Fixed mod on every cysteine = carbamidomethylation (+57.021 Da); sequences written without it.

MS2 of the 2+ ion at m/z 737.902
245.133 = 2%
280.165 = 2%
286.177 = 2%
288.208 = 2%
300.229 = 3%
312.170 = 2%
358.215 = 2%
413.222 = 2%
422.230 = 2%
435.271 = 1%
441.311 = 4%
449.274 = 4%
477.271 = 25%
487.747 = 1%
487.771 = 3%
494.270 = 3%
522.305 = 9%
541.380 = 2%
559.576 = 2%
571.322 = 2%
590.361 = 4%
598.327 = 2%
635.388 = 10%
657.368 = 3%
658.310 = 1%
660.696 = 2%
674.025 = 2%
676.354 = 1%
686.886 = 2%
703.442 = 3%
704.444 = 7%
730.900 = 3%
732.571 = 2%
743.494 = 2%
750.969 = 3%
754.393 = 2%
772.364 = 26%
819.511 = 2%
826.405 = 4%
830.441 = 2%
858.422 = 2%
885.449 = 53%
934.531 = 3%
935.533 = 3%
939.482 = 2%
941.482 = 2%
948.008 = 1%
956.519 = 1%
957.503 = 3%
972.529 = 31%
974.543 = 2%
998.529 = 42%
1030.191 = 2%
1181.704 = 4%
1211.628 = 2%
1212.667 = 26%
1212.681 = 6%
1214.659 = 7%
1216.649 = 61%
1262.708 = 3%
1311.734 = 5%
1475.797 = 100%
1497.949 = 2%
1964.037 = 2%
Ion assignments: y(4) = 494.27, y(6) = 772.36, y(7) = 885.45, y(8) = 998.53, y(9) = 1212.67, y(10) = 1311.73, b(3) = 477.27, b(4) = 590.36, b(5) = 703.44, y(9)-NH3++ = 598.33, b(9)-H2O = 1211.63, a(3) = 449.27, internal-K(hib)IL = 441.31
Assignment: YVK(hib)ILYDFTAR - very likely, 90%
Elemental formula: C71H107N15O19
Monoisotopic mass: 1473.7868 Da
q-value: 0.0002
Measured neutral mass: 1473.789 Da
Residues the ladder does not order: Y6-D7, F8-R11

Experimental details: Sample organism: Mus musculus. Sample details: material: kidney. Proteolysis: trypsin. MS used: timsTOF Pro. Processing: isotope clusters collapsed and converted to charge 1; other peaks left as measured.